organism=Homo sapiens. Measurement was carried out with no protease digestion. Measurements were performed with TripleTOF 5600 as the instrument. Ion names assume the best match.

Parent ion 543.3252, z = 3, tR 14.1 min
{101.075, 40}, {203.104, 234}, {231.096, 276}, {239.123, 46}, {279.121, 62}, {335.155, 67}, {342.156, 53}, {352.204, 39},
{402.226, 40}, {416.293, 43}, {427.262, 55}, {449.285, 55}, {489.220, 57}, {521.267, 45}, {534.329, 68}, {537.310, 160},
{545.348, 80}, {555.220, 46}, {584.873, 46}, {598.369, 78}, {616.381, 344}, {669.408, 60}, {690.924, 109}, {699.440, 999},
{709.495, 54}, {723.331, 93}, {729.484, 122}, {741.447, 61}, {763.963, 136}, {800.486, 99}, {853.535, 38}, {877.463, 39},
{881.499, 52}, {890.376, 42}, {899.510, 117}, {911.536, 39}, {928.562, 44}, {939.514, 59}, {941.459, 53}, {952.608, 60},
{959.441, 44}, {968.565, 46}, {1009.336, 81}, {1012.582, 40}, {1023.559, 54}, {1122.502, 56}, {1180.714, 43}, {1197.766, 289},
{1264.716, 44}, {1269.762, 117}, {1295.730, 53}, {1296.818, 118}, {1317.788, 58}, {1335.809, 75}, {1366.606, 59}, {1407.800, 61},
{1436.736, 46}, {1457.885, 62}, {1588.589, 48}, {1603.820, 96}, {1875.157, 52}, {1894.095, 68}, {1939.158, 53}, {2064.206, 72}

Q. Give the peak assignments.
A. y(3) = 416.29, y(4) = 545.35, y(5) = 616.38, y(6) = 729.48, y(7) = 800.49, y(8) = 928.56, y(10) = 1197.77, y(11) = 1296.82, y(12) 2+ = 699.44, y(13) 2+ = 763.96, b(2) = 231.10, b(8) = 899.51, b(9) = 1012.58, b(13) 2+ = 741.45, y(5)-H2O = 598.37, y(8)-NH3 = 911.54, y(9)-NH3 2+ = 534.33, y(10)-NH3 = 1180.71, y(12)-NH3 2+ = 690.92, b(8)-H2O = 881.50, a(2) = 203.10, precursor-H2O 3+ = 537.31

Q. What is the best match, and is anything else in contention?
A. TETVLRQAIAERIK [0.99]